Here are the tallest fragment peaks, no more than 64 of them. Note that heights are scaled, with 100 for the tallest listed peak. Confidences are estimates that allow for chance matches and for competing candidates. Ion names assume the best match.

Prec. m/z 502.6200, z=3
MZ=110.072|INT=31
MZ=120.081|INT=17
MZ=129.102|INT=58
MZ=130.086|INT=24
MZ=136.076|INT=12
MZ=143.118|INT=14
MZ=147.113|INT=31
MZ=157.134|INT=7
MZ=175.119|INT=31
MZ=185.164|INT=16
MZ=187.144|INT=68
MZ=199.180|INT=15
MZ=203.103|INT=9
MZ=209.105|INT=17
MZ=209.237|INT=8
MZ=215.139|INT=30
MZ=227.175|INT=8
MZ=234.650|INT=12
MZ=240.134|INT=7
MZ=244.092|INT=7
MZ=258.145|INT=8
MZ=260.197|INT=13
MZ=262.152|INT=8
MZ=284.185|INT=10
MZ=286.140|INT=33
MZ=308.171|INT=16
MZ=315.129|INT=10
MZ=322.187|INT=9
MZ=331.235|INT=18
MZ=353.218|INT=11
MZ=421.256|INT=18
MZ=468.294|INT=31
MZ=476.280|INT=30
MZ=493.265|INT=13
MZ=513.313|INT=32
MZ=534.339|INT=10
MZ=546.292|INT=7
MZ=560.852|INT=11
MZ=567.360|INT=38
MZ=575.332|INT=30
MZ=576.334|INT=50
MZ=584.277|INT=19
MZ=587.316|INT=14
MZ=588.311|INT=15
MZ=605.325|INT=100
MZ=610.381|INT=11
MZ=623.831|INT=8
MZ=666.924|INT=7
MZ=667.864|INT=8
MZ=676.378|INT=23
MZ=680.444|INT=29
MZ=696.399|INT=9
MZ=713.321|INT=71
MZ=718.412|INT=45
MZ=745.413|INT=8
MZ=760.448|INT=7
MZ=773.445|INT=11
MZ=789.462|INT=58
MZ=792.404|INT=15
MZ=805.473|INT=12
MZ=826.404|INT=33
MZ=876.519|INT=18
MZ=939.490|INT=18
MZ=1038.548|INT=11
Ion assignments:
m/z 147.11: y_1
m/z 260.20: y_2
m/z 331.24: y_3
m/z 468.29: y_4
m/z 234.65: y_4++
m/z 567.36: y_5
m/z 284.19: y_5++
m/z 680.44: y_6
m/z 696.40: y_12++
m/z 584.28: b_5
m/z 713.32: b_6
m/z 826.40: b_7
m/z 939.49: b_8
m/z 1038.55: b_9
m/z 588.31: b_10++
m/z 623.83: b_11++
m/z 129.10: y_1-H2O
m/z 130.09: y_1-NH3
m/z 308.17: internal-VHA
m/z 322.19: internal-HAI
m/z 421.26: internal-LVHA
m/z 110.07: immonium H
Leading candidate: NTRPDELLVHAIK (confidence 0.99)
Modified residues: none; Elemental formula: C66H112N20O20; Monoisotopic mass: 1504.8362 Da; Intensity explained: 38%; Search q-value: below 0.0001; Observed mass: 1504.838 Da; Residues whose order the peaks leave open: T2-D5

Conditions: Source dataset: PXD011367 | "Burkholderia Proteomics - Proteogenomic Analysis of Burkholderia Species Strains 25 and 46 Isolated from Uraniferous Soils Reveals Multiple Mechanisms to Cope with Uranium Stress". The specimen is from Burkholderia sp. H5.7(2011). Sample conditions: strain: SRS-46; genome: SAMN08567954; material: cells; treatment: uranyl nitrate; dose: 1000 µM uranium; time: 1 day; medium: 4 M medium with 0.04% yeast extract. The enzyme used for digestion was trypsin. MS instrument: Q Exactive.